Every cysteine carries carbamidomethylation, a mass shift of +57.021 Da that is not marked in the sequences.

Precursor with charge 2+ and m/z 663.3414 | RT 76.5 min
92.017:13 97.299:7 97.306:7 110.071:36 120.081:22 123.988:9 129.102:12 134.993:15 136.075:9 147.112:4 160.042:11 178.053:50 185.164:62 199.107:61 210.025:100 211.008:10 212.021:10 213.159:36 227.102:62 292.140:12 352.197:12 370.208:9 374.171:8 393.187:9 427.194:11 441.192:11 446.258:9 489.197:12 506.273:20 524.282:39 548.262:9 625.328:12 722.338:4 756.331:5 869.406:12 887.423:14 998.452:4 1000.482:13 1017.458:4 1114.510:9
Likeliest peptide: VLPEFDTPGHTL [90%]
Theoretical neutral mass: 1324.6663 Da
Precursor mass error: +1.5 ppm
Matched intensity: 43%
Cleavages seen: 5 of 11
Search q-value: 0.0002
Cleavage: one end was not made by the enzyme
Order not shown by the fragments: V1-L2, P3-E4, F5-D6, P8-G9, H10-L12
Peak labels:
* 370.21 = y3
* 524.28 = y5
* 625.33 = y6
* 887.42 = y8
* 213.16 = b2
* 352.20 = y3-H2O
* 506.27 = y5-H2O
* 722.34 = y7-H2O
* 869.41 = y8-H2O
* 998.45 = y9-H2O
* 548.26 = y10-H2O^2
* 185.16 = a2
* 292.14 = internal-PGH
* 374.17 = internal-PEF
* 393.19 = internal-TPGH
* 489.20 = internal-PEFD
* 110.07 = immonium H
* 120.08 = immonium F

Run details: Material from Homo sapiens was analysed. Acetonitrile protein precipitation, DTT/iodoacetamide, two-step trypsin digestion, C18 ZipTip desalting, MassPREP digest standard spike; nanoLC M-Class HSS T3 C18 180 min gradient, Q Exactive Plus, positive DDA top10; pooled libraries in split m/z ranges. Experimental condition: run type: pooled QC. Proteolysis: trypsin. Peptides were fragmented with HCD and the spectra were recorded on Q Exactive Plus.